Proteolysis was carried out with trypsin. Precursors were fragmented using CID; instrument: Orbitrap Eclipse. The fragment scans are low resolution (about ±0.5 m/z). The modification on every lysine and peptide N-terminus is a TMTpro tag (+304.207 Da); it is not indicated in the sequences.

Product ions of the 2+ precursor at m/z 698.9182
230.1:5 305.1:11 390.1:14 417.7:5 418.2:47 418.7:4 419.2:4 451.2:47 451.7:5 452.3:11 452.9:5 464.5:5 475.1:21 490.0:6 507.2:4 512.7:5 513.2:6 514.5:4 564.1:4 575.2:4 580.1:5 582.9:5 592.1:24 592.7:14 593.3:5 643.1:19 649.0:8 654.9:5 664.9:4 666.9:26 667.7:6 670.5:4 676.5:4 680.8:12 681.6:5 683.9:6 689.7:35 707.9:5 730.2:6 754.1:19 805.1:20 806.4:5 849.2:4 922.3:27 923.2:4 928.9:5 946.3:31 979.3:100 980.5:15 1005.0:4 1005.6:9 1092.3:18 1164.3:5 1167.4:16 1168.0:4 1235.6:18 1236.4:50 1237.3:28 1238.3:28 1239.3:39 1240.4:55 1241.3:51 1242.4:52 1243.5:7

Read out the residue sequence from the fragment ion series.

Precursor neutral mass is 1395.822 Da (m/z 698.9182, charge state 2+).

Start at 19.018 (water plus a proton) and follow the y series from the C-terminus:
y1 451.2: +432.2 = K(+304.21)
y2 580.1: +128.9 = E
y3 666.9: +86.8 = S
y4 754.1: +87.2 = S
y6 922.3: +168.2 = a mass that would fit A + P
y7 979.3: +57.0 = G
The whole peptide (MH+) lies 417.5 above the last y ion, matching L/I with the terminal +304.21

b series (read from the N-terminus; start 1.007, a proton):
b1 418.2: +417.2 = L/I with the terminal +304.21
b2 475.1: +56.9 = G
b4 643.1: +168.0 = a mass that would fit A + P
b5 730.2: +87.1 = S
b7 946.3: +216.1 = a mass that would fit C + L/I, or D + T, or E + S
Whole peptide (MH+, less water) minus the last b ion: 432.5 = K(+304.21)

Putting the steps together: LG[168.0 Da]SSEK. This is not a full sequence. Mass does not tell L from I, so L stands for either.

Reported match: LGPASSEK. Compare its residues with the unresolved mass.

168.0: PA, 168.090 by calculation
Total: 1395.822 Da calculated, 1395.822 Da from the precursor.

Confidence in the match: 99%
Peak labels: {"y1 +K": 451.2, "y2 +E": 580.1, "y3 +S": 666.9, "y4 +S": 754.1, "y6 +PA": 922.3, "y7 +G": 979.3, "b1 +L": 418.2, "b2 +G": 475.1, "b4 +PA": 643.1, "b5 +S": 730.2, "b7 +SE": 946.3, "y3-18": 649.0, "a1": 390.1, "precursor-18(2+)": 689.7, "y3 isotope": 667.7, "y6 isotope": 923.2, "y7 isotope": 980.5}